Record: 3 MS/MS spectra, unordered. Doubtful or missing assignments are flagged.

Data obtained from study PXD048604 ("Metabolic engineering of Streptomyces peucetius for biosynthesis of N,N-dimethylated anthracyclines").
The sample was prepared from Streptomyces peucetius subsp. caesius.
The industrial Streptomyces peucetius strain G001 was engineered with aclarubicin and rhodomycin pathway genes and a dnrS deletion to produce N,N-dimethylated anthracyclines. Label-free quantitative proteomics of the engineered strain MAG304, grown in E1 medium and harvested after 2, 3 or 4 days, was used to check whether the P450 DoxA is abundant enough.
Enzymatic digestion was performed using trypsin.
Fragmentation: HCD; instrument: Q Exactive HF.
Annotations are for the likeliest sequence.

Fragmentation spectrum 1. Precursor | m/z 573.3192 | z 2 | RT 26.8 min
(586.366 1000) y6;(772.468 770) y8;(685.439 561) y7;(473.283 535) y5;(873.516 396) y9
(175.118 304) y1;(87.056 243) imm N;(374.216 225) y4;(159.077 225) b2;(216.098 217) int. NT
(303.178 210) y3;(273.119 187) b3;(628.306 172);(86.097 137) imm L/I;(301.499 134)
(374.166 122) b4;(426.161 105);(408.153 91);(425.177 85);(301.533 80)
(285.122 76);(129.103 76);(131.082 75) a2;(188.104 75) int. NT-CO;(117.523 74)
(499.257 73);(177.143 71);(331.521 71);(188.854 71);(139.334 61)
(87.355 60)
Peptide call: TGNTSVIVAGAR (confidence 0.99)
Molecular formula: C47H84N16O17
Precursor error: +3.3 ppm
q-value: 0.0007
Cleavage: one end was not made by the enzyme
Order not shown by the fragments: T1-G2, G10-A11

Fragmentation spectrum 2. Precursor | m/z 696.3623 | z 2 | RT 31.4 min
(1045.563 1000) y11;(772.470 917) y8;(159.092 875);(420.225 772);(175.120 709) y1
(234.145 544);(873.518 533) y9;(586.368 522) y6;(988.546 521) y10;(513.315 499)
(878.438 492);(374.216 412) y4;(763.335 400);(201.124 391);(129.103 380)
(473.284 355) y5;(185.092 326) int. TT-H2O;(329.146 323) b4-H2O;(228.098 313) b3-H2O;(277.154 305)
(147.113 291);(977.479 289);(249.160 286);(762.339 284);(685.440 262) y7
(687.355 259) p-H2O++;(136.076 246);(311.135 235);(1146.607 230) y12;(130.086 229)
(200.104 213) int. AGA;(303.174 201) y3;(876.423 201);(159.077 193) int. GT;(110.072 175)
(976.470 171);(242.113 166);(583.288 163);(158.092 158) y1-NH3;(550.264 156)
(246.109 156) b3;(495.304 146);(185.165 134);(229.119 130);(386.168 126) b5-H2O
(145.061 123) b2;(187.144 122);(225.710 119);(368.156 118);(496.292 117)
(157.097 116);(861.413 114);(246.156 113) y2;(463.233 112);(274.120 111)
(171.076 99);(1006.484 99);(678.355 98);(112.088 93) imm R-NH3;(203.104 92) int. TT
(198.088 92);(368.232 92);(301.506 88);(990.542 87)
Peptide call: SGTTGN(deam)TSVIVAGAR (confidence 0.99)
Molecular formula: C56H98N18O23
Precursor error: +3.5 ppm
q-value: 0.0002
Order not shown by the fragments: S1-G2

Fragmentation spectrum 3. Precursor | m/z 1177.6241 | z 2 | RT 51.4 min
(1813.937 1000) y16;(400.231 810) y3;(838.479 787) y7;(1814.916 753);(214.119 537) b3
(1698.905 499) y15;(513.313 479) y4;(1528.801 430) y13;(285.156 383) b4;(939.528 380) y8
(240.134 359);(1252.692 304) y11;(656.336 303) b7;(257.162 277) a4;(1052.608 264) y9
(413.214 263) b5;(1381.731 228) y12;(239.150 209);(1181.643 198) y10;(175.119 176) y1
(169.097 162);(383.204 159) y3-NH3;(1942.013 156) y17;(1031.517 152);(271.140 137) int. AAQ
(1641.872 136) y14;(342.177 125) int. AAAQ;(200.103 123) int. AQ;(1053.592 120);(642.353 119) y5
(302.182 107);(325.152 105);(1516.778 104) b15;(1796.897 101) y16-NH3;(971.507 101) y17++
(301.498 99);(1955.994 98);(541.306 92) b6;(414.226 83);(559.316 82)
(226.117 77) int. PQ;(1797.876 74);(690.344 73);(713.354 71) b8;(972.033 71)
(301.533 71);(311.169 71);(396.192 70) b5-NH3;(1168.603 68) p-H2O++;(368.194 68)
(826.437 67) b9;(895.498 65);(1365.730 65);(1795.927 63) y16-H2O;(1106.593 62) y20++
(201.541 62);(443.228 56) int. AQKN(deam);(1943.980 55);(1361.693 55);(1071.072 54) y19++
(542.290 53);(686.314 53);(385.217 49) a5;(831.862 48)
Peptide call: AAAAQKN(deam)GLFEAEITPVEIPQR (confidence 0.70) / AAAAQKN(deam)GIFEAEITPVEIPQR (confidence 0.30)
The I/L forms fit the peaks equally well.